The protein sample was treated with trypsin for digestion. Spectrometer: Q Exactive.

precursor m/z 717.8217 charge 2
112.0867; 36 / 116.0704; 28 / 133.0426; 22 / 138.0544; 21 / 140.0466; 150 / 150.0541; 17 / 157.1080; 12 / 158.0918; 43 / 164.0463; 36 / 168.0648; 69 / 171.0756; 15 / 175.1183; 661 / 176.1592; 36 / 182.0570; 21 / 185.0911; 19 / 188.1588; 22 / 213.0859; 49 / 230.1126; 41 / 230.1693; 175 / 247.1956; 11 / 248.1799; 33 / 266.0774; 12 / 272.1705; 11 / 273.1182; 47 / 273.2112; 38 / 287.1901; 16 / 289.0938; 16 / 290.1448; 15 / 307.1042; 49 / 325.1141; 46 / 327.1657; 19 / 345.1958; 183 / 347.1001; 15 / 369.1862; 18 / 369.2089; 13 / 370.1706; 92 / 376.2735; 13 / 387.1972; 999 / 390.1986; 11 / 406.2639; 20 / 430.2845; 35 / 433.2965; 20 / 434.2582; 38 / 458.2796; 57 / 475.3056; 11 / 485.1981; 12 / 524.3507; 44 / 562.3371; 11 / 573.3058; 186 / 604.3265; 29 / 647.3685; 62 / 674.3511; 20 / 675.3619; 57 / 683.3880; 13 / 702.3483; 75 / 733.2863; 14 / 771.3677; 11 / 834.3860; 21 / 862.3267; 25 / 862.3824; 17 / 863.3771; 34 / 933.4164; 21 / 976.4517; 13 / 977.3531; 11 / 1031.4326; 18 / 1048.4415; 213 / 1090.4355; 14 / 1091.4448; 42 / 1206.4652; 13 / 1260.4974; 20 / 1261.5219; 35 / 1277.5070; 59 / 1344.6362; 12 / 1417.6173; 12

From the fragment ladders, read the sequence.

The 2+ precursor ion, m/z 717.8217, has neutral mass 1433.629 Da.

Reading from the C-terminal end, the y series starts at water plus a proton (19.018):
y1 175.1183: +156.1005 = R
y2 290.1448: +115.0265 = D
y3 387.1972: +97.0524 = P
y 733.2863: +346.0891 = a gap of unknown composition
y 862.3267: +129.0404 = E
y 977.3531: +115.0264 = D
y 1090.4355: +113.0824 = L/I
Spacing between the final y ion and MH+: 344.20 = D with the terminal +229.16

b ladder, read from the N-terminal end, beginning with a proton (1.007):
b1 345.1958: +344.1885 = D with the terminal +229.16
b2 458.2796: +113.0838 = L/I
b3 573.3058: +115.0262 = D
b4 702.3483: +129.0425 = E
b5 862.3824: +160.0341 = C(+57.02)
b6 933.4164: +71.0340 = A
b7 1048.4415: +115.0251 = D
Remaining mass between the last b ion and MH+ - H2O: 368.18 = a gap of unknown composition

Answer: the peptide is (+229.16)-DIDEC(+57.02)ADPDR, with calculated mass 1433.630 Da. Telling L from I takes more than these masses.

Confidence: 0.99
Peak identities:
ion	m/z
y3	387.1972
y1	175.1183
b7	1048.4415
b3	573.3058
b1	345.1958
cleaved tag	230.1693
y3-NH3	370.1706
b4	702.3483
b2	458.2796
int. DP	213.0859
y2-NH3	273.1182
y1-NH3	158.0918
imm. R-NH3	112.0867
a2	430.2845
y7	862.3267
imm. C(cam)	133.0426
a5	834.3860
b6	933.4164
a4	674.3511
int. DP-CO	185.0911
y3-H2O	369.1862
b5	862.3824
y2	290.1448
int. C(+57.02)AD	347.1001
y9	1090.4355
y6	733.2863
y4-NH3	485.1981
y1-H2O	157.1080
y8	977.3531